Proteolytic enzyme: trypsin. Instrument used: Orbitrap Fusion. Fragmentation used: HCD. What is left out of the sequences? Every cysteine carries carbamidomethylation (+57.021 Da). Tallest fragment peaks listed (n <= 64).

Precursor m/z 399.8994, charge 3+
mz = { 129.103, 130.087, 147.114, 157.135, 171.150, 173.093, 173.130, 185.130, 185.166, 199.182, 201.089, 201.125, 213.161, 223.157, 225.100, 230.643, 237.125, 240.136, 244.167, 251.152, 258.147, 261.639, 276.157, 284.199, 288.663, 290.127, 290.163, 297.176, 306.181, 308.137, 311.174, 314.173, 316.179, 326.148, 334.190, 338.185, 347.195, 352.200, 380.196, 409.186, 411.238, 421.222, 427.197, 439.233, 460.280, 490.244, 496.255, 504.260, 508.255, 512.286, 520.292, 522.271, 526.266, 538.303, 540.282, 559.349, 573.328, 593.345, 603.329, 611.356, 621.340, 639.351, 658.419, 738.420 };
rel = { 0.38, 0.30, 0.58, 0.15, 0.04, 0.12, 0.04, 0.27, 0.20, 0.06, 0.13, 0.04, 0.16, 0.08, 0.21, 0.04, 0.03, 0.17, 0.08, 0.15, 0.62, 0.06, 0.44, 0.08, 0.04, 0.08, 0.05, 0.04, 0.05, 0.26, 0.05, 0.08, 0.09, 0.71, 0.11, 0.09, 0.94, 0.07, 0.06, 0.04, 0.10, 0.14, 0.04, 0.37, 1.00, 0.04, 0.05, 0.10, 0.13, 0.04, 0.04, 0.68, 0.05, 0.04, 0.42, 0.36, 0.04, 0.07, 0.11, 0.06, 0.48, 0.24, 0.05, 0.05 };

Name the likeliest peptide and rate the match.
- TSHITVVLAEK [0.99]

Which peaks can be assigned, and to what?
129.10: y1-H2O
130.09: y1-NH3
147.11: y1
157.14: internal-LA-CO
173.09: internal-AE-CO
173.13: internal-TV-CO
185.13: internal-LA
185.17: internal-VL-CO
201.09: internal-AE
201.13: internal-TV
213.16: internal-VL
223.16: internal-HI-CO
225.10: internal-SH
230.64: y4 2+
251.15: internal-HI
258.15: y2-H2O
261.64: b5-H2O 2+
276.16: y2
284.20: internal-VLA
308.14: b3-H2O
311.17: b6-H2O 2+
314.17: internal-LAE
326.15: b3
334.19: internal-HIT-H2O
338.19: internal-SHI
347.20: y3
352.20: internal-HIT
411.24: a4
421.22: b4-H2O
439.23: b4
460.28: y4
512.29: a5
522.27: b5-H2O
540.28: b5
559.35: y5
611.36: a6
621.34: b6-H2O
639.35: b6
658.42: y6
738.42: b7

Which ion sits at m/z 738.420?
At m/z 738.420 the ion is b7, which denotes the first 7 residues (TSHITVV), charge 1+.